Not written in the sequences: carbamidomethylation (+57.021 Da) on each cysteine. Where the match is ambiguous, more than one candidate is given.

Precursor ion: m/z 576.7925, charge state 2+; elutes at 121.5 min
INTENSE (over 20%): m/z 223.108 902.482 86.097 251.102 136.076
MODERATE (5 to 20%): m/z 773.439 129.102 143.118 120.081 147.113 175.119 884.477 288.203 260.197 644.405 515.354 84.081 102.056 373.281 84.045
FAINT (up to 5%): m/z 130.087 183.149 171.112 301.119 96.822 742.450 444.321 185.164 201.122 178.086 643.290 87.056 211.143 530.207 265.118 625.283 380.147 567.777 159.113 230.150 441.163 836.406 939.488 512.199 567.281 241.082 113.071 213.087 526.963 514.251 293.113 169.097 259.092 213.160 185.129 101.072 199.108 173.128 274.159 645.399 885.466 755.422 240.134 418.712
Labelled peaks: imm(E-H2O) at 84.05 | imm(K-NH3) at 84.08 | imm(L/I) at 86.10 | imm(E) at 102.06 | y1-H2O at 129.10 | y1-NH3 at 130.09 | imm(Y) at 136.08 | y1 at 147.11 | int. AL at 185.13 | a2 at 223.11 | int. EE-H2O at 241.08 | b2 at 251.10 | int. EE at 259.09 | y2 at 260.20 | int. YE-CO at 265.12 | int. YE at 293.11 | y3 at 373.28 | b3 at 380.15 | y4 at 444.32 | y5 at 515.35 | y6 at 644.41 | y7-H2O at 755.42 | y7 at 773.44 | y8-H2O at 884.48 | y8-NH3 at 885.47 | y8 at 902.48
Rank 1: SYEEEAALLK
Match probability: 99%
Bond coverage: 8 of 9

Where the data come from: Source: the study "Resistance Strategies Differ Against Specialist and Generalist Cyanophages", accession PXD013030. The sample: organism: Synechococcus; treatment: uninfected. The digesting enzyme was trypsin. The spectra come from Q Exactive, and fragmentation was by HCD.